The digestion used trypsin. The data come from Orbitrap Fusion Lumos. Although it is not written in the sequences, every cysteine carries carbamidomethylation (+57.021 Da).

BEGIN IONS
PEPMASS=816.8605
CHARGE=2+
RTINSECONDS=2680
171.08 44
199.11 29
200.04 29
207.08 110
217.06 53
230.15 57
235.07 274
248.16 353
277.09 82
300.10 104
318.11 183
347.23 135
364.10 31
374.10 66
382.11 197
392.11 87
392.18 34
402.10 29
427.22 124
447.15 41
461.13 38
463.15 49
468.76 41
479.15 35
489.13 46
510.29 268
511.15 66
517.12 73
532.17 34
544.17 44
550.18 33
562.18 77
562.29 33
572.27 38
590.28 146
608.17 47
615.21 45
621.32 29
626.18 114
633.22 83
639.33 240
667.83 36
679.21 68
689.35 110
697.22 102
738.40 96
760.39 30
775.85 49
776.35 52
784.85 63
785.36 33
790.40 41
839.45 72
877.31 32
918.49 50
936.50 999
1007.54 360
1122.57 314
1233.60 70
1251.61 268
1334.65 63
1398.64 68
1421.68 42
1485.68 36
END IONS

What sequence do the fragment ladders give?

The 2+ precursor ion, m/z 816.8605, has neutral mass 1631.706 Da.

y series (read from the C-terminus; start 19.018, water plus a proton):
y2 248.16: +229.14 = a gap that fits K + T (order open)
y3 347.23: +99.07 = V
y4 510.29: +163.06 = Y
y5 639.33: +129.04 = E
y6 738.40: +99.07 = V
y7 839.45: +101.05 = T
y8 936.50: +97.05 = P
y9 1007.54: +71.04 = A
y10 1122.57: +115.03 = D
y11 1251.61: +129.04 = E
y12 1398.64: +147.03 = M(+15.99)
y13 1485.68: +87.04 = S
From the final y ion to the full peptide (MH+): 147.03 = M(+15.99)

We read the b series from the N-terminus, starting from a proton (1.007):
b2 235.07: +234.06 = a gap that fits M(+15.99) + S (order open)
b3 382.11: +147.04 = M(+15.99)
b4 511.15: +129.04 = E
b5 626.18: +115.03 = D
b6 697.22: +71.04 = A

That gives M[Oxidation]SM[Oxidation]EDAPTVEYV(229.14 Da); these steps do not settle the rest.

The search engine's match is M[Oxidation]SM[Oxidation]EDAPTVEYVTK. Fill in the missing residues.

229.14 Da is TK, whose residues add up to 229.143.
Whole peptide: calculated 1631.706 Da, measured 1631.706.

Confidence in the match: high
Annotated peaks: y2 248.16 | y3 347.23 | y4 510.29 | y5 639.33 | y6 738.40 | y7 839.45 | y8 936.50 | y8(2+) 468.76 | y9 1007.54 | y10 1122.57 | y11 1251.61 | y12 1398.64 | y13 1485.68 | b2 235.07 | b3 382.11 | b4 511.15 | b5 626.18 | b6 697.22 | y2-18 230.15 | y5-18 621.32 | y8-18 918.49 | y11-18 1233.60 | y12-64 1334.65 | y13-64 1421.68 | b2-64 171.08 | b2-18 217.06 | b3-64 318.11 | b3-18 364.10 | b4-64 447.15 | b5-64 562.18 | b5-18 608.17 | b6-64 633.22 | b6-18 679.21 | b8-18 877.31 | a2 207.08 | int(PT) 199.11 | int(M[Oxidation]E) 277.09 | int(M[Oxidation]ED-18) 374.10 | int(M[Oxidation]ED) 392.11 | int(VEY) 392.18 | int(PTVE) 427.22 | int(M[Oxidation]EDA) 463.15 | int(SM[Oxidation]ED) 479.15 | int(PTVEY) 590.28 | int(PTVEYV) 689.35